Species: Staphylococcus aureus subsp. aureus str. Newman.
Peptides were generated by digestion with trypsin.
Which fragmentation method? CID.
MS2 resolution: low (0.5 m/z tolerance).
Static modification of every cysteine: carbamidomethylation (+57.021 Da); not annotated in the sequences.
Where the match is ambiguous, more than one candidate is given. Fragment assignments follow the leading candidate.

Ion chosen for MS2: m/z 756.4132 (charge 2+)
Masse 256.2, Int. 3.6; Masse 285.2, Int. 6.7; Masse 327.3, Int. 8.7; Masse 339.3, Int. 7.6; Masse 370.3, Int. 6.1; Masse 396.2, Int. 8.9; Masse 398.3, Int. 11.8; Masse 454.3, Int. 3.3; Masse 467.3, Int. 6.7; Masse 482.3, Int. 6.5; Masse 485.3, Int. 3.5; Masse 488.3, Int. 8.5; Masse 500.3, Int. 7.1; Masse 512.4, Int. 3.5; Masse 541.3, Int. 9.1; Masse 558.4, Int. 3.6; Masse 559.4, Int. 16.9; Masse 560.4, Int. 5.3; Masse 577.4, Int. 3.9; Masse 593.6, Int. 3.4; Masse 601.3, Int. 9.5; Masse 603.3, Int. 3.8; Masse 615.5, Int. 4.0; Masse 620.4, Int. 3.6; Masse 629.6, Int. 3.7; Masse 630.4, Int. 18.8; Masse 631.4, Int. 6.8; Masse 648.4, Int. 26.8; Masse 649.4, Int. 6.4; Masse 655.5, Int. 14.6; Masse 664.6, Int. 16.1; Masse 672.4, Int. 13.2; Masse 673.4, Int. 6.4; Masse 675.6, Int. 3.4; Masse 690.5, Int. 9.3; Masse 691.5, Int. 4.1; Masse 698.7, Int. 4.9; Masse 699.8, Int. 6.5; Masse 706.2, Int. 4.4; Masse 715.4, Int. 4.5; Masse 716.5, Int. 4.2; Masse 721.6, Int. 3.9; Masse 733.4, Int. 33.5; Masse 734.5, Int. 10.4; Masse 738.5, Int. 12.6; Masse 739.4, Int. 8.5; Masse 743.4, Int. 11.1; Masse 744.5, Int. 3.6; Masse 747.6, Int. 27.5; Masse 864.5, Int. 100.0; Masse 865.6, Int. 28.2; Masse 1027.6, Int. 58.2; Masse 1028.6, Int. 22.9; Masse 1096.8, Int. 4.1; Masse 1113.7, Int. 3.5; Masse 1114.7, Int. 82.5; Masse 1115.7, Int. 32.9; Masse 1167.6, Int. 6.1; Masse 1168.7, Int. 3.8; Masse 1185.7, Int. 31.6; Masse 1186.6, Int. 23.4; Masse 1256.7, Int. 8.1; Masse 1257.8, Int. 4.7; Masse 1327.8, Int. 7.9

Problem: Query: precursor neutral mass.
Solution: 1510.812 Da; that is (m/z − 1.00728) times 2.

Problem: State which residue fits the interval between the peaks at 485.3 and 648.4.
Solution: Measured gap 163.1 versus residue mass 163.1: a match to tyrosine (Y).

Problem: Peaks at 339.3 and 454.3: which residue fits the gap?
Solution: With a residue mass of 115.0, aspartate (D) matches the gap of 115.0.

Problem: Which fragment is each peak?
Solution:
- 256.2: b3
- 327.3: b4
- 339.3: y3
- 370.3: a5
- 398.3: b5
- 454.3: y4
- 467.3: b6-H2O
- 485.3: b6
- 541.3: y5
- 630.4: b7-H2O
- 631.4: b7-H2O isotope
- 648.4: b7
- 649.4: b7 isotope
- 655.5: y13-H2O 2+
- 664.6: y13 2+
- 733.4: a8 or y7-H2O
- 743.4: b8-H2O
- 747.6: p-H2O 2+
- 864.5: y8
- 865.6: y8 isotope
- 1027.6: y9
- 1028.6: y9 isotope
- 1096.8: y10-H2O
- 1114.7: y10
- 1115.7: y10 isotope
- 1167.6: y11-H2O
- 1185.7: y11
- 1186.6: y11 isotope
- 1256.7: y12
- 1257.8: y12 isotope
- 1327.8: y13

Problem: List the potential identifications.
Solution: IAAAASYLPLSDSPK[+8.0142]
Chance of being right: 0.99

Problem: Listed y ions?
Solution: y3, y4, y5, y8, y9, y10, y11, y12 and y13.

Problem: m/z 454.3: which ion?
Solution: It is y4 at m/z 454.3: the last 4 residues (DSPK), charge 1+.